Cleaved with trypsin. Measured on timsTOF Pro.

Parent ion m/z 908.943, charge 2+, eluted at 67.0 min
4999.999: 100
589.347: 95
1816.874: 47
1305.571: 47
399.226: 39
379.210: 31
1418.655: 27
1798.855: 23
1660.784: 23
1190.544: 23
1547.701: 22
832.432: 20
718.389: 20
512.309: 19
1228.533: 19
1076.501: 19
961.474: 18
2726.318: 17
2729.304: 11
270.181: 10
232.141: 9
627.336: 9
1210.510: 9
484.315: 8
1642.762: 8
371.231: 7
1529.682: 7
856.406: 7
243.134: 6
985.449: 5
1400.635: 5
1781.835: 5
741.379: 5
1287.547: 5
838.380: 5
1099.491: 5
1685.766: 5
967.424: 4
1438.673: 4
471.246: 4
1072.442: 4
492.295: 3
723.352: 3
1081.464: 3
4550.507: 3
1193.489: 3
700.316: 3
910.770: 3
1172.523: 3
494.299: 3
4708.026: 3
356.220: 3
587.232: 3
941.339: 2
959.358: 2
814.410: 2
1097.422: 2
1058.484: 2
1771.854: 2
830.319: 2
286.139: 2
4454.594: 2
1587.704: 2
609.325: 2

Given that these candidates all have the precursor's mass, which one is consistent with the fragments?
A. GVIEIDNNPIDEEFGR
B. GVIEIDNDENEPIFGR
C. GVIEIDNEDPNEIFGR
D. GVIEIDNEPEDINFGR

Final answer: B, GVIEIDNDENEPIFGR. Tally of matched b and y ions: 15 for A, 24 for B, 18 for C and 15 for D.

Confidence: 99%
Ion assignments:
ion	m/z
y2	232.141
y3	379.210
y4	492.295
y5	589.347
y6	718.389
y7	832.432
y8	961.474
y9	1076.501
y10	1190.544
y11	1305.571
y12	1418.655
y13	1547.701
y14	1660.784
b3	270.181
b4	399.226
b5	512.309
b6	627.336
b7	741.379
b8	856.406
b9	985.449
b10	1099.491
b11	1228.533
b13	1438.673
b15	1642.762
y9-H2O	1058.484
y12-H2O	1400.635
y13-H2O	1529.682
b5-H2O	494.299
b6-H2O	609.325
a4	371.231
a5	484.315
prec	1816.874
internal IE	243.134
internal IEI	356.220
internal IEID	471.246